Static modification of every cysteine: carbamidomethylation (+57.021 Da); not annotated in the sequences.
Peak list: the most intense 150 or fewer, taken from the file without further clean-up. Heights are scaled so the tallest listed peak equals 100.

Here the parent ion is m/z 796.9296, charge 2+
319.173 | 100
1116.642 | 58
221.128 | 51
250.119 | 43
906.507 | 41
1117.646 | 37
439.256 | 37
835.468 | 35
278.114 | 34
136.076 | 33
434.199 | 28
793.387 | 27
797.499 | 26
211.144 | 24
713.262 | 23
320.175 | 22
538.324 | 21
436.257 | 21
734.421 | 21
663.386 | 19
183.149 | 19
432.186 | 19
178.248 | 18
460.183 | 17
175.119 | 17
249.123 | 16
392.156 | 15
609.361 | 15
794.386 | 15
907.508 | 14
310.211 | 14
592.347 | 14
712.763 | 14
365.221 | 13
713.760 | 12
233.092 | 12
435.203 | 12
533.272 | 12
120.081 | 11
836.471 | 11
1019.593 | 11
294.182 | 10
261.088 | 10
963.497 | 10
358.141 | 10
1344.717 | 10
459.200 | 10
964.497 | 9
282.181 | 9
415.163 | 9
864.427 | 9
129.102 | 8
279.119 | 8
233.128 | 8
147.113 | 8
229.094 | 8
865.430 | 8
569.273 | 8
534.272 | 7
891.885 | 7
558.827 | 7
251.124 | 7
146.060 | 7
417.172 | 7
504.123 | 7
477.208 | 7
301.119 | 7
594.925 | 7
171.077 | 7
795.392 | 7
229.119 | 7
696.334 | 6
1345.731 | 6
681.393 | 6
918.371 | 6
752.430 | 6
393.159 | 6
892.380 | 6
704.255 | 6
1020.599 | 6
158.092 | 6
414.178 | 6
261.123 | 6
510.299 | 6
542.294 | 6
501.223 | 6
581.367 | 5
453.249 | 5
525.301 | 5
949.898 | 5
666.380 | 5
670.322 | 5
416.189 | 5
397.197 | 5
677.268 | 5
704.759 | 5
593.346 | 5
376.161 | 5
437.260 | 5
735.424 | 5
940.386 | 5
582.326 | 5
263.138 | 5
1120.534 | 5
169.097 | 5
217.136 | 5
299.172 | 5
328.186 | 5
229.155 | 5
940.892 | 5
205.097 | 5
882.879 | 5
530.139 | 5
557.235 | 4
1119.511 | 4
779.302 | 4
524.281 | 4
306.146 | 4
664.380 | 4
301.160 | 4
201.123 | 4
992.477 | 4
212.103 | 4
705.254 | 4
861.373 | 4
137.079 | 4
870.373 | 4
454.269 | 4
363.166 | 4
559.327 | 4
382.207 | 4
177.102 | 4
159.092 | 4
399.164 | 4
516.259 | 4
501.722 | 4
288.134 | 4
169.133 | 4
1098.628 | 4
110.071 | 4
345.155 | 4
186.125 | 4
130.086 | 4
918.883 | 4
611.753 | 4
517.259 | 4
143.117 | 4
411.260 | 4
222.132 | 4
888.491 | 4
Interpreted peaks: y1 = 147.113 | y2 = 294.182 | y3 = 365.221 | y4 = 436.257 | y6 = 592.347 | y7 = 663.386 | y8 = 734.421 | y9 = 835.468 | y10 = 906.507 | y11 = 1019.593 | y11^2 = 510.299 | y12 = 1116.642 | y12^2 = 558.827 | y15 = 1344.717 | b2 = 249.123 | b3 = 306.146 | b4 = 363.166 | b5 = 477.208 | y1-18 = 129.102 | y1-17 = 130.086 | y10-18 = 888.491 | y12-18 = 1098.628 | b3-18 = 288.134 | b4-18 = 345.155 | b5-18 = 459.200 | b5-17 = 460.183 | b6-17 = 557.235 | b7-17 = 670.322 | a2 = 221.128 | GGN internal = 229.094 | PLA internal = 282.181 | AAGV internal = 299.172 | FGGN internal = 376.161 | GNPL internal = 382.207 | PLATA internal = 454.269 | PLATAA internal = 525.301 | F immonium = 120.081 | a2 iso1 = 222.132 | y4 iso1 = 437.260 | y12^2 iso1 = 559.327 | y6 iso1 = 593.346 | y8 iso1 = 735.424 | y9 iso1 = 836.471 | y10 iso1 = 907.508 | y11 iso1 = 1020.599 | y12 iso1 = 1117.646 | y15 iso1 = 1345.731
Candidates:
1. TFGGNPLATAAGVAAFK, 99%
Elemental formula: C73H113N19O21
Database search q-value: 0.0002
Measured neutral mass: 1591.845 Da
Termini: one end was not made by the enzyme

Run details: Sample: Moorella thermoacetica ATCC 39073. Recorded for this sample: strain: ATCC 39073. Protease: trypsin. Which instrument and fragmentation? Orbitrap Fusion Lumos and HCD.